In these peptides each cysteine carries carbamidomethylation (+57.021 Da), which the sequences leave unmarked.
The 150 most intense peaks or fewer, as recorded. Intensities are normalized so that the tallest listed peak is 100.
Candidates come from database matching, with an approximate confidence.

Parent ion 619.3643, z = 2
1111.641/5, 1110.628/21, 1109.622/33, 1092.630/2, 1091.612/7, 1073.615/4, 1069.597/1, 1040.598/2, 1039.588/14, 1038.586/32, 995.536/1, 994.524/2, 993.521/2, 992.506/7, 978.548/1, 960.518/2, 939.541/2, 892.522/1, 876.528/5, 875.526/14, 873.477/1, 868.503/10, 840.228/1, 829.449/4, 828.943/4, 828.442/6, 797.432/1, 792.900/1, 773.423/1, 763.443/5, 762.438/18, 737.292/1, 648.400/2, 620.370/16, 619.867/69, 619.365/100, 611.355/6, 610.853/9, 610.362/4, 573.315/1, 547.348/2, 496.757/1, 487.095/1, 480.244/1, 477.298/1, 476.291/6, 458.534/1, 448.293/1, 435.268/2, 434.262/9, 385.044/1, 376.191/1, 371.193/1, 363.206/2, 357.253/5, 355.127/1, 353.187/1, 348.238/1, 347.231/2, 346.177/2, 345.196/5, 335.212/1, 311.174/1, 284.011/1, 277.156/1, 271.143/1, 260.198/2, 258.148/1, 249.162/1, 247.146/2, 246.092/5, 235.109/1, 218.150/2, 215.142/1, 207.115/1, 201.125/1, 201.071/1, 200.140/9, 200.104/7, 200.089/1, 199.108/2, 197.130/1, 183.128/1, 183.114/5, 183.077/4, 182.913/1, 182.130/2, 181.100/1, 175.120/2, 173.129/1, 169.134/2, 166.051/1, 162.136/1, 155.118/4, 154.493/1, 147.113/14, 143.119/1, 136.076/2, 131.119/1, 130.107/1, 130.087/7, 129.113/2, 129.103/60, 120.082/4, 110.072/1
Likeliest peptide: KAYINTISSLK (prob. 0.99)
Formula: C56H96N14O17
Protein match: A-kinase anchor protein 9 (AKAP9, Q99996)
Position in protein: 2985-2995
Measured neutral mass: 1236.714 Da
Residues the ladder does not order: none
What each peak is: y1-H2O+ at 129.103 | y1-NH3+ at 130.087 | y1-H2O+ 13C at 130.107 | Y immonium at 136.076 | y1+ at 147.113 | int IS-CO at 173.129 | b2-H2O+ at 182.130 | b2-NH3+ at 183.114 | int TI-H2O at 197.130 | b2+ at 200.140 | int IS at 201.125 | int AY-CO at 207.115 | int TI at 215.142 | int AY at 235.109 | int YI-CO at 249.162 | y2+ at 260.198 | int YI at 277.156 | a3+ at 335.212 | b3-H2O+ at 345.196 | b3-NH3+ at 346.177 | y3+ at 347.231 | b3+ at 363.206 | y4+ at 434.262 | y4+ 13C at 435.268 | a4+ at 448.293 | b4+ at 476.291 | b4+ 13C at 477.298 | y5+ at 547.348 | parent-H2O++ at 610.362 | parent-NH3++ at 610.853 | parent-NH3++ 13C at 611.355 | parent++ at 619.365 | parent++ 13C at 619.867 | parent++ 13C2 at 620.370 | y6+ at 648.400 | y7+ at 762.438 | y7+ 13C at 763.443 | b8-H2O+ at 873.477 | y8+ at 875.526 | y8+ 13C at 876.528 | b9-H2O+ at 960.518 | y9+ at 1038.586 | y9+ 13C at 1039.588 | y9+ 13C2 at 1040.598 | b10-H2O+ at 1073.615 | b10+ at 1091.612 | y10+ at 1109.622 | y10+ 13C at 1110.628

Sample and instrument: The sample was prepared from Homo sapiens. For digestion, trypsin was used. Fragmentation = HCD.